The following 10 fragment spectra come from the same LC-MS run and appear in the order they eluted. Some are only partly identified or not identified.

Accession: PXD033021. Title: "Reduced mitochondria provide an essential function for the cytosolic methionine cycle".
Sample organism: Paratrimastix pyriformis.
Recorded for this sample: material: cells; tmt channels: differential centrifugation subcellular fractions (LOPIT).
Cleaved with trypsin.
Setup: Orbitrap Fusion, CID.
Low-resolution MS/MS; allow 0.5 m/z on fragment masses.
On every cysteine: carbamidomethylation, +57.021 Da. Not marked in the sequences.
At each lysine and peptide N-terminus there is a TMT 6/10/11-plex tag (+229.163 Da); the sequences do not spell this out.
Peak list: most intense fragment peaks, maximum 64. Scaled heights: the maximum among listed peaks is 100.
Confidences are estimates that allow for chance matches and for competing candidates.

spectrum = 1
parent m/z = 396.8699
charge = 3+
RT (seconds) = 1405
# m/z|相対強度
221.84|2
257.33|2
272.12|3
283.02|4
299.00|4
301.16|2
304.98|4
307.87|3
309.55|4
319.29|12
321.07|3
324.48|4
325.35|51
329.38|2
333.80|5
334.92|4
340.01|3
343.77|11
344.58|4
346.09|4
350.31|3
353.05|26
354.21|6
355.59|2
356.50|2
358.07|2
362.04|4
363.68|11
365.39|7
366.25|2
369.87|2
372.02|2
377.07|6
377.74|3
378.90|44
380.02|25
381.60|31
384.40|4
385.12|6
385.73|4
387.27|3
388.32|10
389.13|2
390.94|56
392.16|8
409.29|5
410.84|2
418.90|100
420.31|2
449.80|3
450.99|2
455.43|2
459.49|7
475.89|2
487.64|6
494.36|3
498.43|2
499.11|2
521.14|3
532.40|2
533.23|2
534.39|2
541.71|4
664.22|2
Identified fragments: no assignments
Shortlist: no reliable match
Measured neutral mass: 1187.588 Da

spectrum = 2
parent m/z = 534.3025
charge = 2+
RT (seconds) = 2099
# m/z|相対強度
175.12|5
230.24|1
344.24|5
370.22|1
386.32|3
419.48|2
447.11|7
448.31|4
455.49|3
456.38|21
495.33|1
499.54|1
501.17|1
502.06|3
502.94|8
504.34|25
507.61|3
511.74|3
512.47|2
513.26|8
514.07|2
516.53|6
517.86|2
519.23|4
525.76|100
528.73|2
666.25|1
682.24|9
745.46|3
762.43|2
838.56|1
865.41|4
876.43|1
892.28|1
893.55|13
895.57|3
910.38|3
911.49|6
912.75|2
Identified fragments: y1 at 175.12 | y5 at 519.23 | y6 at 682.24 | b1 at 386.32 | b5 at 762.43 | b6 at 893.55 | b5-NH3 at 745.46 | precursor-H2O++ at 525.76
Shortlist:
* RYAAAMR	0.80
* none of these	0.20
Measured neutral mass: 1066.590 Da

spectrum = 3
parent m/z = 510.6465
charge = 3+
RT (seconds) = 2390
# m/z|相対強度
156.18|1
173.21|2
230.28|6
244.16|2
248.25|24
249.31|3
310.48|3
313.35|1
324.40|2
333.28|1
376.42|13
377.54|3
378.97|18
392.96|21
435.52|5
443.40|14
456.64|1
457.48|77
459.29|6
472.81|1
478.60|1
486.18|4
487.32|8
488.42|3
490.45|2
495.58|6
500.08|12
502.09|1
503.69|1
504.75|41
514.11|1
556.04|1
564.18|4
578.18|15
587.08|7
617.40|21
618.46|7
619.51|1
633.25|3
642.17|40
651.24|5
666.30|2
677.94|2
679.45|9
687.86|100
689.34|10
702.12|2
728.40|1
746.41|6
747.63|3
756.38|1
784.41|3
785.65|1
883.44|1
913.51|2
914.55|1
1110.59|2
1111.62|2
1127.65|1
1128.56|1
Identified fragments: no assignments
Shortlist: unknown
Measured neutral mass: 1528.918 Da

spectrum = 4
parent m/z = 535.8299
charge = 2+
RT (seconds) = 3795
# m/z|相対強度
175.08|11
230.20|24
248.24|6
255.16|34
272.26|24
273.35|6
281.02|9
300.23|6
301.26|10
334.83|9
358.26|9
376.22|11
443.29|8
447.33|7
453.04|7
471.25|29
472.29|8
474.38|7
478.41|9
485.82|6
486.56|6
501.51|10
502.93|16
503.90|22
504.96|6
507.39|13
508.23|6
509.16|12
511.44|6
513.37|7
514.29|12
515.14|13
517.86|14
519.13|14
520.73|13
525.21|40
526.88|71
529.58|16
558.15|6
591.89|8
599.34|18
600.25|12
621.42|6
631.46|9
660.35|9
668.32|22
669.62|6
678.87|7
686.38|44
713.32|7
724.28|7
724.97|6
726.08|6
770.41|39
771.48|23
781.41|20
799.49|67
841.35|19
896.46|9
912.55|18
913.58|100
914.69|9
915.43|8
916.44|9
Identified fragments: y1 at 175.08 | y2 at 272.26 | y6 at 713.32 | b1 at 358.26 | b3 at 599.34 | b4 at 686.38 | b5 at 799.49 | b6 at 896.46 | y2-NH3 at 255.16 | b4-H2O at 668.32 | b5-H2O at 781.41 | precursor-H2O++ at 526.88
Shortlist:
* QQLSLPR	0.80
* none of these	0.20
Measured neutral mass: 1069.645 Da

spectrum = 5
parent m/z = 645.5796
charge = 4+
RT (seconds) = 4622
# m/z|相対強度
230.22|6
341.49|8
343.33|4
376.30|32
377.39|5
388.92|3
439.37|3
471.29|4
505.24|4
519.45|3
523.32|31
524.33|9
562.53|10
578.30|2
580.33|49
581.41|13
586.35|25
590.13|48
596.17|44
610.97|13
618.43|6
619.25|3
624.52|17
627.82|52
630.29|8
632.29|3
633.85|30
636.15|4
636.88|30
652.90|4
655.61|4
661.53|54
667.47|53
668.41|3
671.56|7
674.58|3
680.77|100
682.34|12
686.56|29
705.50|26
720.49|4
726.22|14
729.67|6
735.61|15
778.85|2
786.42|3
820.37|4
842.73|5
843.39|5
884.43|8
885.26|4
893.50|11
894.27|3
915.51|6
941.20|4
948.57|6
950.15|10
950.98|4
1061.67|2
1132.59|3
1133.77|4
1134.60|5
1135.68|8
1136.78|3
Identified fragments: y1 at 376.30 | y2 at 523.32 | y3 at 580.33 | b3 at 471.29 | b9++ at 632.29 | b13++ at 893.50 | b13+++ at 596.17 | b14++ at 950.15 | b14+++ at 633.85 | b15+++ at 667.47 | b16+++ at 686.56 | b17+++ at 735.61 | y8-H2O at 1135.68 | b5-H2O at 682.34 | b7-H2O at 948.57 | b12+++ or y3-H2O at 562.53 | y1 13C at 377.39 | y2 13C at 524.33 | y3 13C at 581.41 | y8-H2O 13C at 1136.78
Shortlist:
* AVAQTEHCHYEETLTGFK	0.85
* none of these	0.15
Modifications: only the fixed ones | Theoretical neutral mass: 2578.2892 Da | Protein match: Phosphoglucomutase (PAPYR_2084, A0ABQ8UQT0) | Measured neutral mass: 2578.289 Da | Residues the ladder does not order: A1-A3, Q4-H9, Y10-T13

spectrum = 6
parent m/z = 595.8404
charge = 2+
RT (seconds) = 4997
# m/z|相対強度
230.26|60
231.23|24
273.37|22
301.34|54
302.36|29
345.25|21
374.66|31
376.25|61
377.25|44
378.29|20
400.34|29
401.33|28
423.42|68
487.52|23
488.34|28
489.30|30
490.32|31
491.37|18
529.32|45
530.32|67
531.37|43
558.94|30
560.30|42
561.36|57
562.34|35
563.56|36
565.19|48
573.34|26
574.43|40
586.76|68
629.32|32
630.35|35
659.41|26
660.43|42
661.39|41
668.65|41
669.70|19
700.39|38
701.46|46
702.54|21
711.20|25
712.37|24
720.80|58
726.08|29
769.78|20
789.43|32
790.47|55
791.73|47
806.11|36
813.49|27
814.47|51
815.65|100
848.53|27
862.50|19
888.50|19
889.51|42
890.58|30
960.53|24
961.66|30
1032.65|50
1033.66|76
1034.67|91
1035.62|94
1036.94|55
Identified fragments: y5 at 630.35 | y6 at 701.46 | y7 at 848.53 | b2 at 490.32 | b3 at 561.36 | b5 at 789.43 | b6 at 888.50 | precursor-H2O++ at 586.76 | y6 13C at 702.54
Shortlist:
* LM[Oxidation]ADLVQR	0.35
* none of these	0.65
Measured neutral mass: 1189.666 Da

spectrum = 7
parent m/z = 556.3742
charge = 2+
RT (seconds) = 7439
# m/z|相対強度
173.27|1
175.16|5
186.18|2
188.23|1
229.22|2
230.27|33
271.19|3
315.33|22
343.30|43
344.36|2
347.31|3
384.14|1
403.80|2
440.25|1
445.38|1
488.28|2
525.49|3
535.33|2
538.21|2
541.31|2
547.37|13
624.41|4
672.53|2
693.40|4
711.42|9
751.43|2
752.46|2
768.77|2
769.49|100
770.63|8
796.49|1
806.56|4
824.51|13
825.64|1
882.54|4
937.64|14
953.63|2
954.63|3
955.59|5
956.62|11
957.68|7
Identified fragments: y1 at 175.16 | y7 at 769.49 | b1 at 343.30 | b4 at 624.41 | b5 at 711.42 | b6 at 824.51 | b7 at 937.64 | y5-H2O at 541.31 | b5-H2O at 693.40 | b6-H2O at 806.56 | a1 at 315.33 | a3 at 525.49 | precursor-H2O++ at 547.37 | y7 13C at 770.63 | b6 13C at 825.64
Shortlist:
* LPLASILR	0.95
Modifications: only the fixed ones | Theoretical neutral mass: 1110.7328 Da | Protein match: Aminoacyl tRNA synthase complex-interacting multifunctional protein 1 (PAPYR_3929, A0ABQ8UN33) | Measured neutral mass: 1110.734 Da | Residues the ladder does not order: P2-A4

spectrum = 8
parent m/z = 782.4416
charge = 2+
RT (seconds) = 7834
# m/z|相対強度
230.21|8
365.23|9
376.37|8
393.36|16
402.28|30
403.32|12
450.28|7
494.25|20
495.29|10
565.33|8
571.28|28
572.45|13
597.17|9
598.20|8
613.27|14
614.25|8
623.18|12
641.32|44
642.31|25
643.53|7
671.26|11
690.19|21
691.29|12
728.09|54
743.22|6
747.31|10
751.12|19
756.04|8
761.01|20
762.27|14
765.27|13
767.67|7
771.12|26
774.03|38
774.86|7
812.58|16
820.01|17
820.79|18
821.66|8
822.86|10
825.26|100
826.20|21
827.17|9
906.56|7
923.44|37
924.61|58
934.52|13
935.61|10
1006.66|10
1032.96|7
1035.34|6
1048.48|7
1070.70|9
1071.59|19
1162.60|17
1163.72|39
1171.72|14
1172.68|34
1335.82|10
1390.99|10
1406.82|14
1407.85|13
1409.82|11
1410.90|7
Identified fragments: y3 at 402.28 | y8 at 923.44 | y9 at 1070.70 | y10 at 1171.72 | b1 at 393.36 | b2 at 494.25 | b3 at 641.32 | b6 at 934.52 | b8 at 1162.60 | b3-H2O at 623.18 | a1 or y6++ at 365.23 | a3 or y5-NH3 at 613.27 | b6 13C at 935.61
Shortlist:
* YTFPPVLDLNR	0.95
Modifications: only the fixed ones | Theoretical neutral mass: 1562.8660 Da | Protein match: Ubiquitin carboxyl-terminal hydrolase (PAPYR_10745, A0ABQ8U851) | Measured neutral mass: 1562.869 Da | Residues the ladder does not order: P4-V6, L7-D8, L9-R11

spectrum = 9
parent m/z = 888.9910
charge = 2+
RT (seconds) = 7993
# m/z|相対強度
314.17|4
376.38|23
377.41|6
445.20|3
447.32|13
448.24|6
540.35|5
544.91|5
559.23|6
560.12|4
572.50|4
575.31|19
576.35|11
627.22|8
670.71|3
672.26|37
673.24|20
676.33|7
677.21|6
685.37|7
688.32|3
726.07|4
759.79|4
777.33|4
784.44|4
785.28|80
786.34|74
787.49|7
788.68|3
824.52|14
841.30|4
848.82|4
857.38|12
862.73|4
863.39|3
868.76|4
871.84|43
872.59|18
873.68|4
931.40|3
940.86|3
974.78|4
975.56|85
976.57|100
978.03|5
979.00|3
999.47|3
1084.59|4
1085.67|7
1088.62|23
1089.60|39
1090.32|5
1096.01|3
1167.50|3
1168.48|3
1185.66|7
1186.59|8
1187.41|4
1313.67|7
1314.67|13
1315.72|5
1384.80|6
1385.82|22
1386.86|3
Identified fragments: no assignments
Shortlist: unknown
Measured neutral mass: 1775.967 Da

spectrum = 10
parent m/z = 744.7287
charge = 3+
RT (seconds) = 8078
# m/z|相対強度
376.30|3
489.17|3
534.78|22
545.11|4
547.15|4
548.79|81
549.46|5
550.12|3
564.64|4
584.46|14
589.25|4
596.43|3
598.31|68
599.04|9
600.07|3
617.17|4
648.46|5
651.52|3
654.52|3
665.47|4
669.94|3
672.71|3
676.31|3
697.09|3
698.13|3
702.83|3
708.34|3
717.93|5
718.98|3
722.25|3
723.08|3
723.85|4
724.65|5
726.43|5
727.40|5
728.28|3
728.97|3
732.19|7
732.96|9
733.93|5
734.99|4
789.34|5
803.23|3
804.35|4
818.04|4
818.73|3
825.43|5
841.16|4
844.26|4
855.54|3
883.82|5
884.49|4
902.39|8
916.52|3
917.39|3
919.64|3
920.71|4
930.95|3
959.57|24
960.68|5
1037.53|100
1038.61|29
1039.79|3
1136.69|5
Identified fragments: y7 at 825.43 | y9 at 1037.53 | y10 at 1136.69 | b4 at 676.31 | b5 at 789.34 | b6 at 902.39 | b7 at 959.57 | b8++ at 548.79 | b9++ at 598.31 | b12++ at 732.96 | b7 13C at 960.68 | y9 13C at 1038.61
Shortlist:
* VSEMLLGHVPDGFTFTPR	0.95
Modifications: only the fixed ones | Theoretical neutral mass: 2231.1612 Da | Protein match: tRNA-dihydrouridine(47) synthase [NAD(P)(+)] (PAPYR_9783, A0ABQ8UD54) | Measured neutral mass: 2231.164 Da | Residues the ladder does not order: V1-M4, P10-D11, F13-R18